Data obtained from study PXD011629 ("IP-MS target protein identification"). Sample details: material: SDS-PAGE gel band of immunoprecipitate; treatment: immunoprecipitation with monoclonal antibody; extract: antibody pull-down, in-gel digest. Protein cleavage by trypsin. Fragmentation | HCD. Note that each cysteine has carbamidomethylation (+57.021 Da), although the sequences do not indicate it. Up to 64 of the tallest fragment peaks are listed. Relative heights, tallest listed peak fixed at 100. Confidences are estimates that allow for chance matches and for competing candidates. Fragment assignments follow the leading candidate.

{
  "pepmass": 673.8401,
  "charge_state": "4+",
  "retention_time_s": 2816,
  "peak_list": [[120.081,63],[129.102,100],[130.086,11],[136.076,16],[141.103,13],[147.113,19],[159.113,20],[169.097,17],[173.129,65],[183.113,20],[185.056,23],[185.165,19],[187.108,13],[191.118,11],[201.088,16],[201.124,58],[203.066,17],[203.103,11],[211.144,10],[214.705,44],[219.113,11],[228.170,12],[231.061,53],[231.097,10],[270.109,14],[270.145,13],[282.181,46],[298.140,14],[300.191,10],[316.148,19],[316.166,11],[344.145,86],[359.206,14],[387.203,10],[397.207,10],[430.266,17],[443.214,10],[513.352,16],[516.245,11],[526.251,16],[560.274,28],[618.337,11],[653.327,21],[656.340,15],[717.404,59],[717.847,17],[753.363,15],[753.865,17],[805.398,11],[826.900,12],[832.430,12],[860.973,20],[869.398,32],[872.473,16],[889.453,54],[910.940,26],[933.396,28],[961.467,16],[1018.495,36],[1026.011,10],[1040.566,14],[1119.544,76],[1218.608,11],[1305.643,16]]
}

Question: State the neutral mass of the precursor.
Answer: It comes to 2691.331 Da, via (m/z − 1.00728) × 4.

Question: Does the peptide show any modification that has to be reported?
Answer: No modifications to list.

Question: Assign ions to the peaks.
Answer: immonium F = 120.081, y1-H2O = 129.102, y1-NH3 = 130.086, int PA-CO = 141.103, y1 = 147.113, int SV-CO = 159.113, int PA = 169.097, int VT-CO = 173.129, int VT-H2O = 183.113, int SV = 187.108, int AF-CO = 191.118, int AE = 201.088, int VT = 201.124, a2 = 203.066, int TE-CO = 203.103, int AF = 219.113, int VK = 228.170, b2 = 231.061, int TE = 231.097, int TPA = 270.145, int VTV-H2O = 282.181, int VTV = 300.191, a3 = 316.148, int PAF = 316.166, b3 = 344.145, y5++ = 359.206, int PAFA = 387.203, int TVKT = 430.266, b4 = 443.214, int PAFAE = 516.245, b5-H2O = 526.251, y9++ = 560.274, y4 = 618.337, y11++ = 653.327, y5 = 717.404, y12++ = 717.847, y13++ = 753.363, y13++ isotope = 753.865, y14++ = 826.900, y6 = 832.430, b8 = 872.473, y7 = 889.453, y16++ = 910.940, y17++ = 961.467, y8 = 1018.495, b10 = 1040.566, y9 = 1119.544, y10 = 1218.608, y11 = 1305.643

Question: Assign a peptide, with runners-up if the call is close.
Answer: DDLVTVKTPAFAESVTEGDVRWEK (99%)

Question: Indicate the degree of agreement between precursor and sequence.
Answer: From the calculated m/z, 673.8421, an error of -2.9 ppm follows.

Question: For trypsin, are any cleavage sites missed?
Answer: 2 left uncut: after K7 and R21.

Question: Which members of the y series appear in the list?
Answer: y1, y4, y5, y6, y7, y8, y9, y10, y11, y12, y13, y14, y16 and y17.